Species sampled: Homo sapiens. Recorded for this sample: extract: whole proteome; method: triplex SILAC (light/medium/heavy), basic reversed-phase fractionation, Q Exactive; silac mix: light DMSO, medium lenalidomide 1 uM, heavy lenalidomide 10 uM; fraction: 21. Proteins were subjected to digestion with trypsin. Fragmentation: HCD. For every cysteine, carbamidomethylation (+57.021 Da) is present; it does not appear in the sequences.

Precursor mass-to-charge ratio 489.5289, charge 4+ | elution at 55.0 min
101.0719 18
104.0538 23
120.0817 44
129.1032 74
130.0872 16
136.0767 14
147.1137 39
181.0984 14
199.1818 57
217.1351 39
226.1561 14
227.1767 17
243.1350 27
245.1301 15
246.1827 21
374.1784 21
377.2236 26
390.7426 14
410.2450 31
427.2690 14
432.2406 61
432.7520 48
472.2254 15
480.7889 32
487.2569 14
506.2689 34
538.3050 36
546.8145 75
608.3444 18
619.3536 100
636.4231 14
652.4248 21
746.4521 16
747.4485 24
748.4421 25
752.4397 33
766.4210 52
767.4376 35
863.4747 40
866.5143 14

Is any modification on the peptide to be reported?
No modification to report.

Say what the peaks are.
ion	m/z
imm Q	101.0719
imm M	104.0538
imm F	120.0817
y(1)-18	129.1032
y(1)-17	130.0872
y(1)	147.1137
int PF-28	217.1351
int PK	226.1561
int LE	243.1350
int PF	245.1301
y(2)	246.1827
int LEM	374.1784
y(3)	377.2236
b(7)(2+)	390.7426
b(4)-17	410.2450
b(4)	427.2690
y(7)(2+)	432.2406
b(9)-18(2+)	480.7889
int PFLE	487.2569
y(4)	506.2689
b(10)-17(2+)	538.3050
b(10)(2+)	546.8145
y(5)	619.3536
y(6)	766.4210
y(7)	863.4747

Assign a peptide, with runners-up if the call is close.
  KLANPKQPTNPFLEMVK (99%)

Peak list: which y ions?
y1, y2, y3, y4, y5, y6 and y7.